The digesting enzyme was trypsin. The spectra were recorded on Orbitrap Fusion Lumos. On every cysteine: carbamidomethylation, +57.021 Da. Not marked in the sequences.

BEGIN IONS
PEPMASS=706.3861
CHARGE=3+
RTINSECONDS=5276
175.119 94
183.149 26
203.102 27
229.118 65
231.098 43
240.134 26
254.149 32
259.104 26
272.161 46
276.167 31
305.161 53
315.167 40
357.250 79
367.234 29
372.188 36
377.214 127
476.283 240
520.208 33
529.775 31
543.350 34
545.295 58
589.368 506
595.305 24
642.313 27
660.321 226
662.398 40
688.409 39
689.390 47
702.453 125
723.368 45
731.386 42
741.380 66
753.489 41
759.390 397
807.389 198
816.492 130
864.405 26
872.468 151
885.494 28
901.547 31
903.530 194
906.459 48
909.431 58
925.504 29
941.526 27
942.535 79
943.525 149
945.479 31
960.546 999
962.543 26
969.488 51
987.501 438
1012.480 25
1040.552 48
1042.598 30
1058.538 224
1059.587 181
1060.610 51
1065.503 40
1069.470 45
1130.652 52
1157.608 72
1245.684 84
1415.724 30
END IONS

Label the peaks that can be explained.
y1 175.119; int TT 203.102; int LD 229.118; int TE 231.098; int GSN 259.104; y2 276.167; int SNI 315.167; int GSNI 372.188; y3 377.214; y4 476.283; b10++ 529.775; b5 545.295; y5 589.368; b6-H2O 642.313; b6 660.321; y6 702.453; b7-H2O 741.380; b7 759.390; y7 816.492; b8 872.468; y8 903.530; y9-H2O 942.535; y9-NH3 943.525; y9 960.546; b9-H2O 969.488; b9 987.501; y10-NH3 1042.598; b10 1058.538; y11 1130.652; b11 1157.608; y12 1245.684

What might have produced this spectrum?
1) KTESVDVLDAVGSNIIVTTR: secure

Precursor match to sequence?
Against the calculated m/z of 706.3865, the error is -0.5 ppm.

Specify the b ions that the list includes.
b5, b6, b7, b8, b9, b10 and b11.